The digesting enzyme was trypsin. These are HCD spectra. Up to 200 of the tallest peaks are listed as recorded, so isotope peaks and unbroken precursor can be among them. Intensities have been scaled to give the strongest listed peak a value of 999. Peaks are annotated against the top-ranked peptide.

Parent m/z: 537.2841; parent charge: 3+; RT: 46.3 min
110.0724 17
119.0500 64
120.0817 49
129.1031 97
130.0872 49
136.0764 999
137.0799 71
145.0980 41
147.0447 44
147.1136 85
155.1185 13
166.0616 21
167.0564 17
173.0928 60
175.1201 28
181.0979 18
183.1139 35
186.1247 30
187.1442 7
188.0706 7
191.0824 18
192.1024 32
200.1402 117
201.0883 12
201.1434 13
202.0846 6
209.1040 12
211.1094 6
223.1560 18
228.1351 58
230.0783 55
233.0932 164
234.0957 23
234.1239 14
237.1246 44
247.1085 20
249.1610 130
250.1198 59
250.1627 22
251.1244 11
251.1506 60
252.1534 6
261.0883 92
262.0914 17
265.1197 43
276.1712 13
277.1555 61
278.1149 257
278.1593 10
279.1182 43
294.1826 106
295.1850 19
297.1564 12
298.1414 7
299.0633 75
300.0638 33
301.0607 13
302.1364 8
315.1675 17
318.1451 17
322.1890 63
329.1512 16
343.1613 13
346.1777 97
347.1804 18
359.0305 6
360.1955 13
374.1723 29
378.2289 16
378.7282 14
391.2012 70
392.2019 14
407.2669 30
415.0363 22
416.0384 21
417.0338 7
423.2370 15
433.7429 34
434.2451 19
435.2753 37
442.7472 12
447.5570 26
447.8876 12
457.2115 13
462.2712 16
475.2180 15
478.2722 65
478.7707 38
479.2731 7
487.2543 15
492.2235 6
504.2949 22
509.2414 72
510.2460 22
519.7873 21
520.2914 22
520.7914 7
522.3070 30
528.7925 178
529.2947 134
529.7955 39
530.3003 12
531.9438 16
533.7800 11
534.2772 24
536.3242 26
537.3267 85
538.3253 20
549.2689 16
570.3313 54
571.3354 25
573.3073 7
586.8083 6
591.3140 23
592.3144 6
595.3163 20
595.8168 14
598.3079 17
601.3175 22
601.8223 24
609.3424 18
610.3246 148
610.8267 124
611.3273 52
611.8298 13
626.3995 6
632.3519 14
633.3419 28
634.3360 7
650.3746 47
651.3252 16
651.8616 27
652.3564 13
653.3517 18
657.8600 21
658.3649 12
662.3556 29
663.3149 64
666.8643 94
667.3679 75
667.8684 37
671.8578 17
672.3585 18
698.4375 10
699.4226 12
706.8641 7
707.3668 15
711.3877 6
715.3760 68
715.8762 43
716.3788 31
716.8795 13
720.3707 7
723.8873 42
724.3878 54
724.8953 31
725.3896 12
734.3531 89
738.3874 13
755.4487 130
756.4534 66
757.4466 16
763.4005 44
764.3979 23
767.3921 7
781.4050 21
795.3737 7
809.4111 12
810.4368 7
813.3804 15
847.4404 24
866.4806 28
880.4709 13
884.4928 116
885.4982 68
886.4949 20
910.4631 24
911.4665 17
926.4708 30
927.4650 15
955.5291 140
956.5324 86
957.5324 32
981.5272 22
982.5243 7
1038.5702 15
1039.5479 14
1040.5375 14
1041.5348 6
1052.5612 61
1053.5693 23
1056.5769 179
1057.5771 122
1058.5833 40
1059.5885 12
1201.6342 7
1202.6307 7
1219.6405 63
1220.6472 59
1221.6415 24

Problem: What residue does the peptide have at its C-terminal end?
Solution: K (lysine).

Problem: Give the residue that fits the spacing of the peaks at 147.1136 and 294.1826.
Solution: Observed difference: 147.0690. Matching residue: phenylalanine (F). Residue mass: 147.0684.

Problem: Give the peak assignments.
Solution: 147.1136 -> y1 +K; 294.1826 -> y2 +F; 407.2669 -> y3 +I; 570.3313 -> y4 +Y; 755.4487 -> y6 +GK; 378.2289 -> y6^2; 884.4928 -> y7 +E; 442.7472 -> y7^2; 955.5291 -> y8 +A; 478.2722 -> y8^2; 1056.5769 -> y9 +T; 528.7925 -> y9^2; 1219.6405 -> y10 +Y; 610.3246 -> y10^2; 666.8643 -> y11^2 +L; 723.8873 -> y12^2 +N; 278.1149 -> b2 +YN; 391.2012 -> b3 +L; 129.1031 -> y1-H2O; 130.0872 -> y1-NH3; 276.1712 -> y2-H2O; 277.1555 -> y2-NH3; 866.4806 -> y7-H2O; 433.7429 -> y7-H2O^2; 1038.5702 -> y9-H2O; 1039.5479 -> y9-NH3; 519.7873 -> y9-H2O^2; 1201.6342 -> y10-H2O; 601.3175 -> y10-H2O^2; 657.8600 -> y11-H2O^2; 715.3760 -> y12-NH3^2; 261.0883 -> b2-NH3; 374.1723 -> b3-NH3; 250.1198 -> a2; 145.0980 -> int(TA-CO); 173.0928 -> int(TA); 186.1247 -> int(GK); 200.1402 -> int(NL-CO); 201.0883 -> int(AE); 228.1351 -> int(NL); 237.1246 -> int(YT-CO); 247.1085 -> int(YT-H2O); 265.1197 -> int(YT); 297.1564 -> int(EGK-H2O); 302.1364 -> int(TAE); 315.1675 -> int(EGK); 462.2712 -> int(GKYI); 120.0817 -> immonium F; 136.0764 -> immonium Y; 137.0799 -> immonium Y M+1; 201.1434 -> int(NL-CO) M+1; 251.1244 -> a2 M+1; 262.0914 -> b2-NH3 M+1; 278.1593 -> y2-NH3 M+1; 279.1182 -> b2 M+1; 295.1850 -> y2 M+1; 378.7282 -> y6^2 M+1; 392.2019 -> b3 M+1; 434.2451 -> y7-H2O^2 M+1; 478.7707 -> y8^2 M+1; 479.2731 -> y8^2 M+2; 520.2914 -> y9-H2O^2 M+1; 520.7914 -> y9-H2O^2 M+2; 529.2947 -> y9^2 M+1; 529.7955 -> y9^2 M+2; 530.3003 -> y9^2 M+3; 571.3354 -> y4 M+1; 601.8223 -> y10-H2O^2 M+1; 610.8267 -> y10^2 M+1; 611.3273 -> y10^2 M+2; 611.8298 -> y10^2 M+3; 658.3649 -> y11-H2O^2 M+1; 667.3679 -> y11^2 M+1; 667.8684 -> y11^2 M+2; 715.8762 -> y12-NH3^2 M+1; 716.3788 -> y12-NH3^2 M+2; 716.8795 -> y12-NH3^2 M+3; 724.3878 -> y12^2 M+1; 724.8953 -> y12^2 M+2; 756.4534 -> y6 M+1; 885.4982 -> y7 M+1; 886.4949 -> y7 M+2; 956.5324 -> y8 M+1; 957.5324 -> y8 M+2; 1057.5771 -> y9 M+1; 1058.5833 -> y9 M+2; 1059.5885 -> y9 M+3; 1202.6307 -> y10-H2O M+1; 1220.6472 -> y10 M+1; 1221.6415 -> y10 M+2

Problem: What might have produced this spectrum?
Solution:
1. YNLYTAEGKYIFK - 0.99